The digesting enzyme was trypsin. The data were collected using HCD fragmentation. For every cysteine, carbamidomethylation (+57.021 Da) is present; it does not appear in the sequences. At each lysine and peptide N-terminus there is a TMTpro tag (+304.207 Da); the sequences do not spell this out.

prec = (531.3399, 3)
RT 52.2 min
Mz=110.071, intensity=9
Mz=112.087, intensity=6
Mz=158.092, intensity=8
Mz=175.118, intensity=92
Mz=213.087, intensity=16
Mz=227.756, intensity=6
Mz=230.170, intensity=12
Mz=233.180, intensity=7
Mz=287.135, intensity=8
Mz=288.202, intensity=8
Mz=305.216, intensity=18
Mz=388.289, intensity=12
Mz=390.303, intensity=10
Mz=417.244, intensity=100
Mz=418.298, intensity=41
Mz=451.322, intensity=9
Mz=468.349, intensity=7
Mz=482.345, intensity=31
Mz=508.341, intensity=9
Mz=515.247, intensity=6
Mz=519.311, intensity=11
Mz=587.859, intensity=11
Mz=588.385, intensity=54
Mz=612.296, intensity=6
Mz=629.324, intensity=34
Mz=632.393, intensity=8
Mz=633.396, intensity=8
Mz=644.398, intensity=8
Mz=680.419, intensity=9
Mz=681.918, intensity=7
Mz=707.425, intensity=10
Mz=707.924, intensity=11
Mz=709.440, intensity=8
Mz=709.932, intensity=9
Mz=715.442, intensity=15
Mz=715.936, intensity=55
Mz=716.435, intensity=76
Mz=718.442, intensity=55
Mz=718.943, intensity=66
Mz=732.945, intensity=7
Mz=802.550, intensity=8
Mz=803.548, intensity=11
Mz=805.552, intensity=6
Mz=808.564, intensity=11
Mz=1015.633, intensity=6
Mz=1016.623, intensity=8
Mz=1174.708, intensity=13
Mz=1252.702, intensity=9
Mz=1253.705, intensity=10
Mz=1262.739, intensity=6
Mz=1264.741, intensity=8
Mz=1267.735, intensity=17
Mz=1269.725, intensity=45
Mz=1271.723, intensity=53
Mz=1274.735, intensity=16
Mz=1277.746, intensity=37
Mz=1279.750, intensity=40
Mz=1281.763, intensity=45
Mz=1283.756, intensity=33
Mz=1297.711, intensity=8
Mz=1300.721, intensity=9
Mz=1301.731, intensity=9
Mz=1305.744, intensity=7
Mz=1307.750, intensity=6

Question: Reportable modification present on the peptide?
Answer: No.

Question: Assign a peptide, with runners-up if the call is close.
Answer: {"LLKPDIER": "probable"}

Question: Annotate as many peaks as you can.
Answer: 112.087 [Imm-R-NH3]; 158.092 [y1-NH3]; 175.118 [y1]; 287.135 [y2-NH3]; 305.216 [whole tag]; 390.303 [a1]; 417.244 [y3]; 418.298 [b1]; 482.345 [b3^2+]; 515.247 [y4-NH3]; 587.859 [y7^2+]; 588.385 [b5^2+]; 612.296 [y5-NH3]; 629.324 [y5]; 1174.708 [y7]

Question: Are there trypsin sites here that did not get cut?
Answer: Zero missed sites.